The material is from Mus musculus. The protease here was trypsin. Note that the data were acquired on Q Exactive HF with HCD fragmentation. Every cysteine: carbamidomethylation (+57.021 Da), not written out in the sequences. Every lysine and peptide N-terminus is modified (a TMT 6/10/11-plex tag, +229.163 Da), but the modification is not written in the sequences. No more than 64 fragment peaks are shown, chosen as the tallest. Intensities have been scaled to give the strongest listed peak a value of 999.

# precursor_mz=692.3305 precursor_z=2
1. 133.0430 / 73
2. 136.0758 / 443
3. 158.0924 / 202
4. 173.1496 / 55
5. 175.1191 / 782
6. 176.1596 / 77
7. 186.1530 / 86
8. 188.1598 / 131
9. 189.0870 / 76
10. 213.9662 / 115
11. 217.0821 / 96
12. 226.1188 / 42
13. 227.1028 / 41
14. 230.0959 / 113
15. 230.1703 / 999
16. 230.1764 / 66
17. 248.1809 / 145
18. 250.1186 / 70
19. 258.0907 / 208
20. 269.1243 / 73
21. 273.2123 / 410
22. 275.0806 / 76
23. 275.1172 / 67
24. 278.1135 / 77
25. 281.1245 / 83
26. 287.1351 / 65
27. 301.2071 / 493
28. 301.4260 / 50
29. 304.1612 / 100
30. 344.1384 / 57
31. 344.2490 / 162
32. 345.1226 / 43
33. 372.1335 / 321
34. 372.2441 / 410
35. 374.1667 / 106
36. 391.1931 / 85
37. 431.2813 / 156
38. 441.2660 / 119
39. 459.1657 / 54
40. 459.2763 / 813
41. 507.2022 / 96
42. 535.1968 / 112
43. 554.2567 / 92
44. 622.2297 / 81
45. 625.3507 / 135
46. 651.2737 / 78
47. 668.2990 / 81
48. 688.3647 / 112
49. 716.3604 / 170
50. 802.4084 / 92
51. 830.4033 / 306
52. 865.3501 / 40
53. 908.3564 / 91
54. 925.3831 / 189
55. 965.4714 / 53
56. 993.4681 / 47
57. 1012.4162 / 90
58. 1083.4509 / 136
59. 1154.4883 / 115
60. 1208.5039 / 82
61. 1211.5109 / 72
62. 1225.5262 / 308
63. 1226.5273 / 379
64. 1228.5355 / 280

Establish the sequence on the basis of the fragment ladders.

The uncharged mass of the precursor at m/z 692.3305 (2+) is 1382.646 Da.

Reading from the C-terminal end, the y series starts at water plus a proton (19.018):
y1 175.1191: +156.1013 = R
y2 304.1612: +129.0421 = E
y3 391.1931: +87.0319 = S
y4 554.2567: +163.0636 = Y
y5 668.2990: +114.0423 = N
y7 925.3831: +257.0841 = possibly C(+57.02) + P, or E + Q (order not shown)
y8 1012.4162: +87.0331 = S
y9 1083.4509: +71.0347 = A
The whole peptide (MH+) lies 300.20 above the last y ion, matching A with the terminal +229.16

b-ion series, N-terminus onward, starting at 1.007 (a proton):
b1 301.2071: +300.1998 = A with the terminal +229.16
b2 372.2441: +71.0370 = A
b3 459.2763: +87.0322 = S
b5 716.3604: +257.0841 = possibly C(+57.02) + P, or E + Q (order not shown)
b6 830.4033: +114.0429 = N
b7 993.4681: +163.0648 = Y
Subtract the last b ion from the whole peptide (MH+, less water): 372.18 = perhaps W + W

These singly charged ions give only part of the sequence: AAS[257.0841 Da]NYSER.

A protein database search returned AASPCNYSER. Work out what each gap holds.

257.0841 = PC(+57.02) (calculated 257.083)
Total: 1382.645 Da calculated, 1382.646 Da from the precursor.

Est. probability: 99%
Annotation: 230.1703 tag ion, 459.2763 b3, 175.1191 y1, 301.2071 b1, 136.0758 imm Y, 273.2123 a1, 372.2441 b2, 372.1335 int. PCN, 830.4033 b6, 258.0907 int. PC, 158.0924 y1-NH3, 925.3831 y7, 716.3604 b5, 344.2490 a2, 431.2813 a3, 1083.4509 y9, 441.2660 b3-H2O, 230.0959 int. PC-CO, 535.1968 int. PCNY, 688.3647 a5, 374.1667 y3-NH3, 304.1612 y2, 217.0821 int. SE, 802.4084 a6, 554.2567 y4, 908.3564 y7-NH3, 1012.4162 y8, 391.1931 y3, 622.2297 int. PCNYS, 668.2990 y5, 651.2737 y5-NH3, 278.1135 int. NY, 275.0806 int. CN, 189.0870 int. SE-CO, 133.0430 imm C(cam), 250.1186 int. NY-CO, 287.1351 y2-NH3, 459.1657 int. SPCN, 965.4714 a7, 993.4681 b7, 345.1226 int. SPC